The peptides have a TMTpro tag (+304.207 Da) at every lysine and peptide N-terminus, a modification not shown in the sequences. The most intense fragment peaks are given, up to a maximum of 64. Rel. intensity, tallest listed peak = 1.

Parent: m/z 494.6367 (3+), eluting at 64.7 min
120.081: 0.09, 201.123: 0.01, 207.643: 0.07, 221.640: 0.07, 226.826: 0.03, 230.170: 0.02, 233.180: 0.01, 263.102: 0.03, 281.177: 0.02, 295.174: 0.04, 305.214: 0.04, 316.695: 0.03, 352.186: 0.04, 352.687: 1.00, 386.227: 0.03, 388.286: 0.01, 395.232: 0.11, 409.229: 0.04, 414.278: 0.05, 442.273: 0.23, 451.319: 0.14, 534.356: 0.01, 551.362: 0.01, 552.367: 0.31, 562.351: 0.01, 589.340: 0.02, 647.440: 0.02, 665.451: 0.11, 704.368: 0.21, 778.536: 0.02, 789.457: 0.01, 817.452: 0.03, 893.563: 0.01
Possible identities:
* HFDILTK - weak, 50%
* HFDLLTK - weak, 50%
Matched peaks, taking the likeliest candidate:
451.319  y1
552.367  y2
665.451  y3
778.536  y4
893.563  y5
442.273  b1
221.640  b1²⁺
589.340  b2
295.174  b2²⁺
704.368  b3
352.687  b3²⁺
817.452  b4
409.229  b4²⁺
534.356  y2-H2O
647.440  y3-H2O
414.278  a1
789.457  a4
263.102  internal-FD
120.081  imm(F)
305.214  tag ion

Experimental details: Source organism: Bdellovibrio bacteriovorus HD100. Experimental condition: strain: HD100 and K-12 MG1655; material: cell pellet; genotype: wild type; medium: Ca/HEPES buffer. Proteolysis was carried out with trypsin. Measurements were performed with Orbitrap Fusion Lumos as the instrument.